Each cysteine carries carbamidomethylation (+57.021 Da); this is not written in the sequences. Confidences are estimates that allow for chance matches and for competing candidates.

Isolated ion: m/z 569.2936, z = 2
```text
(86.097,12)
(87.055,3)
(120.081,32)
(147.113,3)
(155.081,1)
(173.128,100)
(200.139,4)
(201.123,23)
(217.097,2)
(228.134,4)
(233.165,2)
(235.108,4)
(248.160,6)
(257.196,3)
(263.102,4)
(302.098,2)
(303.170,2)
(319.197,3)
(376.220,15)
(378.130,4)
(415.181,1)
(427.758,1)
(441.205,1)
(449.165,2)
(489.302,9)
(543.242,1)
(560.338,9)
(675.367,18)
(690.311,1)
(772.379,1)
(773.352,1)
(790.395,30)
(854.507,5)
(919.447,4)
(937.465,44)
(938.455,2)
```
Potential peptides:
#1 SLFDDALGATK, firm, 99%
Modified residues: none
Theoretical neutral mass: 1136.5714 Da
Explained intensity: 91%
Cleavages seen: 9 of 10
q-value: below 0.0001
Protein's organism: Sordaria macrospora
Measured neutral mass: 1136.573 Da
Stretches of unproven order: S1-L2
Peaks accounted for: y1 +K at 147.113, y2 +T at 248.160, y3 +A at 319.197, y4 +G at 376.220, y5 +L at 489.302, y6 +A at 560.338, y7 +D at 675.367, y8 +D at 790.395, y9 +F at 937.465, b2 +SL at 201.123, y8-H2O at 772.379, y9-H2O at 919.447, a2 at 173.128, internal FD-CO at 235.108, internal FD at 263.102, internal DDA at 302.098, internal FDD at 378.130, internal DDAL at 415.181, internal FDDA at 449.165, L/I immonium at 86.097, F immonium at 120.081

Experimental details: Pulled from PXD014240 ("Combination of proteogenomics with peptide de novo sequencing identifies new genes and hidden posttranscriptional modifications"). Species sampled: Sordaria macrospora. Experimental condition: strain: R19027 (wild type); genotype: wild type; genome: PRJNA391581; material: mycelium; time: 7 days; medium: BMM liquid medium; method: trypsin digestion, pH 8. Digestion enzyme: trypsin.